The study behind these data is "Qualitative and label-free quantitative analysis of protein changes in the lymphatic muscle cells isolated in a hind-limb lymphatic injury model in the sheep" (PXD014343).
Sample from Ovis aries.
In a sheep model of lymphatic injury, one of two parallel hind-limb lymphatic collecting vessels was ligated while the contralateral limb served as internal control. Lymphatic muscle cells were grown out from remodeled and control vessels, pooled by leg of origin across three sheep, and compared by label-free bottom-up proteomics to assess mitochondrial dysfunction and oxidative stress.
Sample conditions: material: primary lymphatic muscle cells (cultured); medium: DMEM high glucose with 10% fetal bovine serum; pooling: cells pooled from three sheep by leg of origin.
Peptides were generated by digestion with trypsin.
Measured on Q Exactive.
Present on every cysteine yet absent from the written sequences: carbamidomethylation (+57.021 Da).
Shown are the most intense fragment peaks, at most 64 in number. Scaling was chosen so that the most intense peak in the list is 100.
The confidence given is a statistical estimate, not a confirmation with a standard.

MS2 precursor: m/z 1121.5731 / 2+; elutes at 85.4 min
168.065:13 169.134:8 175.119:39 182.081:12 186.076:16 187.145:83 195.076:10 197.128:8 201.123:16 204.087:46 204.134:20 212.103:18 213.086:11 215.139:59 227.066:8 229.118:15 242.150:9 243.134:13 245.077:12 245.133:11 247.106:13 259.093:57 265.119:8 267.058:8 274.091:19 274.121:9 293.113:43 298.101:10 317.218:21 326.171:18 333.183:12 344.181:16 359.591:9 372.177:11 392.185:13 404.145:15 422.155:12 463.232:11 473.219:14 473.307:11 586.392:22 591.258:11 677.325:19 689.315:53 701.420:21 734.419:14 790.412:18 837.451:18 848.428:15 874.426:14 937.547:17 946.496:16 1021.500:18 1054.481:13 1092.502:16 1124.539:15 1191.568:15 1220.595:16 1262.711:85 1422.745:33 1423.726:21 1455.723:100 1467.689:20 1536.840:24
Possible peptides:
* TIEEYAICPDLHVDLGVLGK, near certain, 99%
Precursor error: -1.5 ppm
Matched intensity: 40%
Cleavages seen: 11 of 19
Observed mass: 2241.132 Da
Identified fragments: y12 1262.711, a2 187.145, b2 215.139, b6-H2O 689.315, y13 1422.745, y6 586.392, y3 317.218, y7 701.420, y2 204.134, internal PDLHVD 677.325, b3-H2O 326.171, y9 937.547, b3 344.181, internal EEY-H2O 404.145, b4 473.219, internal EEY 422.155, internal IEE 372.177, internal PDLH 463.232, y5 473.307, b2-H2O 197.128